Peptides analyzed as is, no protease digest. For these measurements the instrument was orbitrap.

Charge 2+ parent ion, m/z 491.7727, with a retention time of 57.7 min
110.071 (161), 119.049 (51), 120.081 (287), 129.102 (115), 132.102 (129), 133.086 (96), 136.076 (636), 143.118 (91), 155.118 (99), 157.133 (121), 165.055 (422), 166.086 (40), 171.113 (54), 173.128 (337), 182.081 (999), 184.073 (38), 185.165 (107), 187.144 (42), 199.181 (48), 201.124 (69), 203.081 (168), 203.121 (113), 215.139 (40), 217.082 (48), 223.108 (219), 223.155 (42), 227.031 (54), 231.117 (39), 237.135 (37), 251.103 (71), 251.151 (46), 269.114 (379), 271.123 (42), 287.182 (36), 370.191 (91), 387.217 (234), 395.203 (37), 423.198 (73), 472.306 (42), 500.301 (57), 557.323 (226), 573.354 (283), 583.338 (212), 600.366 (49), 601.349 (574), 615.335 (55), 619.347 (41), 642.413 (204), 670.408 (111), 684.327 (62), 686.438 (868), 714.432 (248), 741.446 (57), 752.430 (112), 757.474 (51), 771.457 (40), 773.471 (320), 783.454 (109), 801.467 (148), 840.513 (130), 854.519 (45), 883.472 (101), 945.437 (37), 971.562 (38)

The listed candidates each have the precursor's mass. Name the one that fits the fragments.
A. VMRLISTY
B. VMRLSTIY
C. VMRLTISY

C = VMRLTISY. Match counts for b and y ions: 7 for A, 7 for B and 10 for C.

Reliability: 99%
Marked peaks: immonium Y = 136.076, internal IS-CO = 173.128, y(1) = 182.081, internal LT-CO = 187.144, internal IS = 201.124, a(2) = 203.121, internal LT = 215.139, b(2) = 231.117, y(2)-H2O = 251.103, y(2) = 269.114, b(3)-NH3 = 370.191, b(3) = 387.217, a(4) = 472.306, b(4) = 500.301, a(5) = 573.354, b(5)-H2O = 583.338, b(5) = 601.349, a(6) = 686.438, b(6) = 714.432, y(6) = 752.430, a(7) = 773.471, b(7)-H2O = 783.454, b(7) = 801.467, y(7) = 883.472